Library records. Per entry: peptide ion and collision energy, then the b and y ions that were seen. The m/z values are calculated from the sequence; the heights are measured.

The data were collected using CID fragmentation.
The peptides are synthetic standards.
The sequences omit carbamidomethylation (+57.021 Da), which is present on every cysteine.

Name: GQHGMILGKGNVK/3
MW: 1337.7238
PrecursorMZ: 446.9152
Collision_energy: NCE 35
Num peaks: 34
147.113 4 y_1
180.616 1 y_3(2+)
186.087 13 b_2
246.181 2 y_2
256.108 1 b_5(2+)
273.174 1 y_5(2+)
301.685 7 y_6(2+)
312.650 2 b_6(2+)
323.146 7 b_3
358.227 11 y_7(2+)
360.224 2 y_3
369.192 3 b_7(2+)
397.703 3 b_8(2+)
414.769 10 y_8(2+)
417.246 16 y_4
461.750 1 b_9(2+)
480.289 3 y_9(2+)
490.261 4 b_10(2+)
508.800 65 y_10(2+)
511.208 7 b_5
545.341 5 y_5
547.282 7 b_11(2+)
577.329 100 y_11(2+)
596.816 14 b_12(2+)
602.362 25 y_6
624.292 14 b_6
641.358 1 y_12(2+)
715.446 7 y_7
737.376 7 b_7
794.398 3 b_8
828.530 3 y_8
922.493 1 b_9
959.571 1 y_9
1016.592 1 y_10

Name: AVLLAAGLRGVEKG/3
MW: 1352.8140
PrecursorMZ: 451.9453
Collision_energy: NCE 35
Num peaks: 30
167.092 1 y_3(2+)
171.113 23 b_2
204.134 2 y_2
245.137 1 y_5(2+)
284.197 13 b_3
323.188 2 y_6(2+)
333.177 1 y_3
397.281 9 b_4
408.240 14 y_8(2+)
432.245 4 y_4
433.285 7 b_9(2+)
443.759 11 y_9(2+)
461.795 1 b_10(2+)
468.318 4 b_5
489.267 4 y_5
511.329 1 b_11(2+)
539.355 4 b_6
592.362 100 y_12(2+)
596.377 1 b_7
641.896 3 y_13(2+)
645.368 1 y_6
709.461 1 b_8
758.452 1 y_7
815.473 1 y_8
865.562 1 b_9
886.510 1 y_9
922.583 1 b_10
957.548 1 y_10
1021.652 1 b_11
1150.694 1 b_12

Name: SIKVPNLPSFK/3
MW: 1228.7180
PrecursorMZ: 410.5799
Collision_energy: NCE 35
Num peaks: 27
147.113 1 y_1
165.113 1 b_3(2+)
191.110 1 y_3(2+)
201.123 9 b_2
239.637 30 y_4(2+)
263.173 1 b_5(2+)
294.181 1 y_2
296.179 3 y_5(2+)
320.195 9 b_6(2+)
329.218 1 b_3
376.737 33 b_7(2+)
381.213 8 y_3
401.727 4 y_7(2+)
425.263 1 b_8(2+)
428.287 3 b_4
451.261 1 y_8(2+)
478.266 81 y_4
515.308 100 y_9(2+)
525.340 1 b_5
542.313 1 b_10(2+)
571.850 2 y_10(2+)
591.350 4 y_5
639.382 29 b_6
705.393 1 y_6
752.466 7 b_7
802.446 1 y_7
901.514 1 y_8

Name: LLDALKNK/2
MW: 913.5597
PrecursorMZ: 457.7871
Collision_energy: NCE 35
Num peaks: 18
147.113 6 y_1
227.175 19 b_2
251.671 1 y_4(2+)
261.156 9 y_2
287.190 3 y_5(2+)
342.202 12 b_3
344.703 20 y_6(2+)
384.734 1 b_7(2+)
389.251 8 y_3
401.245 28 y_7(2+)
413.239 9 b_4
502.335 11 y_4
526.324 5 b_5
573.372 20 y_5
654.419 7 b_6
688.399 100 y_6
768.461 6 b_7
801.483 11 y_7

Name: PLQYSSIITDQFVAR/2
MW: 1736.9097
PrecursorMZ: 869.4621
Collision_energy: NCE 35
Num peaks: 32
246.156 2 y_2
339.203 16 b_3
345.224 4 y_3
475.259 2 y_8(2+)
492.293 10 y_4
502.266 12 b_4
531.801 1 y_9(2+)
575.317 1 y_10(2+)
589.298 11 b_5
618.833 1 y_11(2+)
620.352 20 y_5
676.330 7 b_6
700.364 2 y_12(2+)
735.378 26 y_6
764.394 11 y_13(2+)
789.414 15 b_7
820.936 3 y_14(2+)
836.426 81 y_7
902.498 17 b_8
949.510 100 y_8
1003.546 10 b_9
1062.594 28 y_9
1118.573 12 b_10
1149.626 34 y_10
1236.658 45 y_11
1246.631 5 b_11
1393.700 5 b_12
1399.722 29 y_12
1492.768 10 b_13
1527.780 7 y_13
1563.805 6 b_14
1640.864 1 y_14

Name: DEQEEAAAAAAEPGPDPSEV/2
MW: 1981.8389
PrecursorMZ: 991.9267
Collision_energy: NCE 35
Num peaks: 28
334.161 1 y_3
373.135 1 b_3
431.214 4 y_4
502.178 2 b_4
546.241 1 y_5
631.221 2 b_5
643.293 1 y_6
700.315 4 y_7
702.258 4 b_6
773.295 18 b_7
797.368 92 y_8
844.332 41 b_8
915.369 90 b_9
926.410 45 y_9
997.447 3 y_10
1057.443 45 b_11
1068.484 100 y_11
1139.521 47 y_12
1186.486 47 b_12
1210.559 23 y_13
1281.596 8 y_14
1283.539 1 b_13
1340.560 1 b_14
1352.633 3 y_15
1481.675 1 y_16
1552.640 1 b_16
1610.718 1 y_17
1736.725 1 b_18

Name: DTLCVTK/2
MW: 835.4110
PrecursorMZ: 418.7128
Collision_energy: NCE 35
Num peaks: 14
147.113 7 y_1
217.082 35 b_2
248.160 12 y_2
254.133 1 y_4(2+)
310.675 7 y_5(2+)
330.166 4 b_3
347.229 7 y_3
361.199 4 y_6(2+)
490.197 3 b_4
507.260 43 y_4
589.265 5 b_5
620.344 100 y_5
690.313 9 b_6
721.391 1 y_6

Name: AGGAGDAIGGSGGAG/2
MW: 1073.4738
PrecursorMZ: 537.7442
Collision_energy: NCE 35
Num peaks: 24
186.087 1 b_3
204.098 1 y_3
257.124 1 b_4
261.119 3 y_4
314.146 1 b_5
348.151 4 y_5
405.173 9 y_6
429.173 8 b_6
462.194 96 y_7
500.210 93 b_7
575.278 15 y_8
613.294 100 b_8
646.315 8 y_9
670.315 9 b_9
727.337 7 b_10
761.342 2 y_10
814.369 8 b_11
818.364 4 y_11
871.390 3 b_12
889.401 1 y_12
928.412 10 b_13
946.422 1 y_13
999.449 1 b_14
1003.444 1 y_14

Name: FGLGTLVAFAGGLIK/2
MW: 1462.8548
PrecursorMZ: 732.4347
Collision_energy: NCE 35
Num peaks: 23
260.197 7 y_2
375.203 4 b_4
388.737 3 y_8(2+)
430.302 16 y_4
438.271 7 y_9(2+)
487.324 35 y_5
494.813 5 y_10(2+)
545.337 5 y_11(2+)
558.361 41 y_6
589.334 7 b_6
630.390 18 y_13(2+)
688.403 36 b_7
705.429 75 y_7
759.440 17 b_8
776.466 100 y_8
875.535 93 y_9
906.508 9 b_9
977.545 9 b_10
988.619 59 y_10
1089.667 18 y_11
1091.588 3 b_12
1146.688 16 y_12
1204.672 11 b_13

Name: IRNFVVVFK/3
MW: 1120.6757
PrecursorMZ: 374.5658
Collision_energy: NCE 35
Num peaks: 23
135.600 1 b_2(2+)
147.113 2 y_1
192.621 1 b_3(2+)
197.128 2 y_3(2+)
246.663 20 y_4(2+)
266.156 7 b_4(2+)
270.192 1 b_2
294.181 5 y_2
296.197 3 y_5(2+)
315.690 85 b_5(2+)
365.224 18 b_6(2+)
369.731 1 y_6(2+)
384.235 1 b_3
393.250 22 y_3
414.758 2 b_7(2+)
426.753 1 y_7(2+)
488.292 3 b_8(2+)
492.318 100 y_4
504.803 2 y_8(2+)
531.304 17 b_4
591.386 3 y_5
630.372 13 b_5
729.441 1 b_6